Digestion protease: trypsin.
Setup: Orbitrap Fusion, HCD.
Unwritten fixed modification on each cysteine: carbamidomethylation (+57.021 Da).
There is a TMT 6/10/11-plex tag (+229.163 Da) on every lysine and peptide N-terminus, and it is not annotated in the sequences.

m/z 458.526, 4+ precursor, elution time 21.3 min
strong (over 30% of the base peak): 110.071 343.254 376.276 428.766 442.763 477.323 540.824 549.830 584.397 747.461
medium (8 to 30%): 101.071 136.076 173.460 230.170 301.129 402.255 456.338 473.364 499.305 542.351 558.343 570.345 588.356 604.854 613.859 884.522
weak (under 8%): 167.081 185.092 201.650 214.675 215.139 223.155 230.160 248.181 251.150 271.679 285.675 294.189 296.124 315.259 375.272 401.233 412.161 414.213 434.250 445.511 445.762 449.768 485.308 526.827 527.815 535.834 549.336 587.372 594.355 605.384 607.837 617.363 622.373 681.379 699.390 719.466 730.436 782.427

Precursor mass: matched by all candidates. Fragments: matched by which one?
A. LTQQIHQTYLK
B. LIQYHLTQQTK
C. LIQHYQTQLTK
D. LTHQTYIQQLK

The answer is B. In terms of matched b and y ions, the counts are 2 for A, 12 for B, 7 for C and 3 for D.

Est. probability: 99%
Assigned peaks:
mz,ion
376.28,y1
442.76,b5^2+
477.32,y2
747.46,b4
110.07,immonium H
343.25,b1
540.82,b7-H2O^2+
549.83,b7^2+
584.40,b3
456.34,b2
230.17,intact tag
499.31,b6^2+
101.07,immonium Q
613.86,b8^2+
588.36,y3-NH3
136.08,immonium Y
884.52,b5
301.13,int YH
604.85,b8-H2O^2+
719.47,a4
315.26,a1
251.15,int HL
414.21,int YHL
587.37,y3-H2O
605.38,y3
294.19,y3-H2O^2+
730.44,b4-NH3
434.25,b5-NH3^2+
230.16,y2-H2O^2+
223.16,int HL-CO
215.14,int LT